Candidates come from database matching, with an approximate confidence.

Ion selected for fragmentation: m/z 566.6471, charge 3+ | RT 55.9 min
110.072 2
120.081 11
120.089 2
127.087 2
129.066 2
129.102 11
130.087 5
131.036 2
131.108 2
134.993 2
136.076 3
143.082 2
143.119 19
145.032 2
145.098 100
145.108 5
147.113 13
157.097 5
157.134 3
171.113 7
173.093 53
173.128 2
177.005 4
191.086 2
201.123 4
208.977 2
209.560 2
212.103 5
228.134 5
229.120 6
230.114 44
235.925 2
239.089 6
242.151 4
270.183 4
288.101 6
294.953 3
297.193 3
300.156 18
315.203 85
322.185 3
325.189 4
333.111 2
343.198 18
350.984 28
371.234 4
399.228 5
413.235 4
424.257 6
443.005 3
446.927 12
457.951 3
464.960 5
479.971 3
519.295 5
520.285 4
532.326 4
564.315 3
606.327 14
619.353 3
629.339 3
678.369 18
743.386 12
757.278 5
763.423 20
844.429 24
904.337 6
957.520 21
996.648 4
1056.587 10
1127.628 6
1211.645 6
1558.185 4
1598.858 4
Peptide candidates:
- TAGIVEAVLTHSGFPAK, probability 0.99
Modified residues: none | Calculated monoisotopic mass: 1696.9148 Da | From protein: Trafficking protein particle complex subunit 5 (TRAPPC5, Q8IUR0) | Position in protein: 143-159 | Protein's organism: Homo sapiens | Observed mass: 1696.919 Da | Order not fixed by the main ion series: T1-A2, V5-E6, G13-F14, P15-A16
Fragment matches:
  110.072 immonium H
  120.081 immonium F
  129.066 internal AG
  129.102 y1-H2O+
  130.087 y1-NH3+
  143.119 internal GI-CO
  145.098 a2+
  147.113 y1+
  171.113 internal GI
  173.093 b2+
  201.123 y2-NH3+
  212.103 b3-H2O+
  229.120 internal VE
  230.114 b3+
  242.151 internal AGI
  270.183 internal GIV
  297.193 y3-H2O+
  300.156 internal VEA
  315.203 y3+
  325.189 b4-H2O+
  343.198 b4+
  399.228 internal GIVE
  424.257 b5-H2O+
  519.295 y5+
  520.285 y10-NH3++
  564.315 y11++
  606.327 y6+
  678.369 y13++
  743.386 y7+
  763.423 y15++
  844.429 y8+
  957.520 y9+
  1056.587 y10+
  1127.628 y11+

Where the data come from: The sample was prepared from Homo sapiens. Fragmented using HCD.